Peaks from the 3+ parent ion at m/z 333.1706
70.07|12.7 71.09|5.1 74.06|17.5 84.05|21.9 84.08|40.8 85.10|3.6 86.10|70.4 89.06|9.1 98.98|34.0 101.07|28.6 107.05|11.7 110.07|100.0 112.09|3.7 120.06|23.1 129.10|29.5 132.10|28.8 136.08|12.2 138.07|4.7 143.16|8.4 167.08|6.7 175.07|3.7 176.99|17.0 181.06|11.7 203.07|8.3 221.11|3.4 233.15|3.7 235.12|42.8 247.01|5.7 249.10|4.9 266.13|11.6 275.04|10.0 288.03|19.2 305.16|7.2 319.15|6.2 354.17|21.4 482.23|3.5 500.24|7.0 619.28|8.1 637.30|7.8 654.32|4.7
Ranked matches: {"HPHQHQTL": "99%"}
Molecular formula: C43H64N16O12
Calculated mass: 996.4890 Da
Bonds covered: 5 of 7
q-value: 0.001
Organism: Homo sapiens
Measured neutral mass: 996.490 Da
Peak annotations: {"y1+": 132.10, "y2+": 233.15, "b2+": 235.12, "b4+": 500.24, "b5+": 637.30, "b5++": 319.15, "y5-NH3++": 305.16, "b3-H2O+": 354.17, "b4-H2O+": 482.23, "b5-H2O+": 619.28, "HQ internal": 266.13, "immonium P": 70.07, "immonium T": 74.06, "immonium Q-NH3": 84.05, "immonium L/I": 86.10, "immonium Q": 101.07, "immonium H": 110.07}

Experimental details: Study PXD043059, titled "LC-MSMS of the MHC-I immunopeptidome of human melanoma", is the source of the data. The sample analysed here came from Homo sapiens. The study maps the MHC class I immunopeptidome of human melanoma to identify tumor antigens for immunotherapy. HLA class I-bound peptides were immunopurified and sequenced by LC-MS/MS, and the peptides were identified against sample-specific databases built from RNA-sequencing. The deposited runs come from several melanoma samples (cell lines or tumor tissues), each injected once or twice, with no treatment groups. The samples were not digested with a protease. Acquired on orbitrap.